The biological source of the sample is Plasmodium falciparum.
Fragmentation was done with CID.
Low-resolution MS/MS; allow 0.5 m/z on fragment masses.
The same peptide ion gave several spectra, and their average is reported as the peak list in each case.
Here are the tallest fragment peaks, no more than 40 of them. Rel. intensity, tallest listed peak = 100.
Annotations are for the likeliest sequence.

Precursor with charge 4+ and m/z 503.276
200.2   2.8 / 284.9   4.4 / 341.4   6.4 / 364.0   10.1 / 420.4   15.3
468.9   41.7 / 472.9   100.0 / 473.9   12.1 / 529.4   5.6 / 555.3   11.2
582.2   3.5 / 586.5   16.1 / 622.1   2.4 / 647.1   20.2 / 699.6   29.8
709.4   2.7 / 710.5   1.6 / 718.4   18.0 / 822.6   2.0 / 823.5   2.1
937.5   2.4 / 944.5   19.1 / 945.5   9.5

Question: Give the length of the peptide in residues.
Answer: It has 17 residues.

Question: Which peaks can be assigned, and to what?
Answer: y5 555.3, y6 718.4, y8 944.5, y8++ 472.9, y9++ 529.4, y10++ 586.5, y12++ 699.6, b6++ 364.0, b7++ 420.4, b11++ 647.1, y2-H2O 200.2, b6-NH3 709.4, b6-NH3 isotope 710.5, y8 isotope 945.5

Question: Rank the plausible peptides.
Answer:
* KTHFVLLNIPEYAEHAK, probability 99%

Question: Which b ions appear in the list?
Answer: b6, b7 and b11.

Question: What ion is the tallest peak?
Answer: At m/z 472.9 the ion is y8++, which denotes the last 8 residues (PEYAEHAK), charge 2+.

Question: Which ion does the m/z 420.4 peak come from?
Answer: The identity of the m/z 420.4 peak is b7++: the first 7 residues (KTHFVLL), charge 2+.

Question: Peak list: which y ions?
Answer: y5, y6, y8, y9, y10 and y12.